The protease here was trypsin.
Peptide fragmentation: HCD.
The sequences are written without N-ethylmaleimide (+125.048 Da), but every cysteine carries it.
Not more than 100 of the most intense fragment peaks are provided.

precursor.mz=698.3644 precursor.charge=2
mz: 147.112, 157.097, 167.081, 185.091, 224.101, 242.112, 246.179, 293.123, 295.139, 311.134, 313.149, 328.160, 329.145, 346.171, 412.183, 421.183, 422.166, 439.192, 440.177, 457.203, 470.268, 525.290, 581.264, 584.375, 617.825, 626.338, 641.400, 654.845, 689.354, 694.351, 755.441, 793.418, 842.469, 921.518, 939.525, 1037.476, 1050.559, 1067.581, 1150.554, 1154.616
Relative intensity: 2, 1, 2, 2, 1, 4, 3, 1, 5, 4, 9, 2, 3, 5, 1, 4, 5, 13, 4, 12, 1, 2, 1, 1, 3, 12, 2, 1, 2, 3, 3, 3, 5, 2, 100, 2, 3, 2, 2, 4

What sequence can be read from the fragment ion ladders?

Taking the precursor at m/z 698.3644 with its charge of 2+, we get a neutral mass of 1394.714 Da.

y ladder, read from the C-terminal end, beginning with water plus a proton (19.018):
y1 147.112: +128.094 = K
y2 246.179: +99.067 = V
y 584.375: +338.196 = an open gap
y 641.400: +57.025 = G
y 755.441: +114.041 = possibly N, or G + G
y 842.469: +87.028 = S
y 939.525: +97.056 = P
y 1067.581: +128.056 = Q
y 1154.616: +87.035 = S
Last y ion to whole peptide (MH+): 241.11 = an open gap

b series, reading in from the N-terminus, initial value a proton (1.007):
b 242.112: +241.105 = an open gap
b 329.145: +87.033 = S
b 457.203: +128.058 = Q
b 1037.476: +580.273 = an open gap
b 1150.554: +113.078 = L/I
Delta mass, final b ion to full peptide (MH+ minus water): 227.16 = a gap (could be A + R, or K + V, in either order)

From b 1037.476, y 584.375 and the neutral mass: 225.12 = a gap (could be P + Q, in either order)

These steps get as far as [241.105 Da]SQPS[114.041 Da]G[225.12 Da]LVK, leaving the gaps open. Any L could be I.

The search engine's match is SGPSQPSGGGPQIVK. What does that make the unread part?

The gap of 241.105 is SGP, calculated 241.106.
The gap of 114.041 is GG, calculated 114.043.
The gap of 225.12 is PQ, calculated 225.111.
Calculated mass 1394.715 Da; observed 1394.714 Da.

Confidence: 0.99
Fragment ions: 147.11 y1; 157.10 internal PS-CO; 167.08 internal PS-H2O; 185.09 internal PS; 224.10 b3-H2O; 242.11 b3; 246.18 y2; 295.14 internal PSQ-H2O; 311.13 b4-H2O; 313.15 internal PSQ; 329.15 b4; 439.19 b5-H2O; 440.18 b5-NH3; 457.20 b5; 470.27 y10^2; 525.29 y11-H2O^2; 584.38 y5; 617.83 y13-NH3^2; 626.34 y13^2; 641.40 y6; 654.85 y14^2; 689.35 precursor-H2O^2; 755.44 y8; 842.47 y9; 921.52 y10-H2O; 939.53 y10; 1037.48 b12; 1050.56 y11-NH3; 1067.58 y11; 1150.55 b13; 1154.62 y12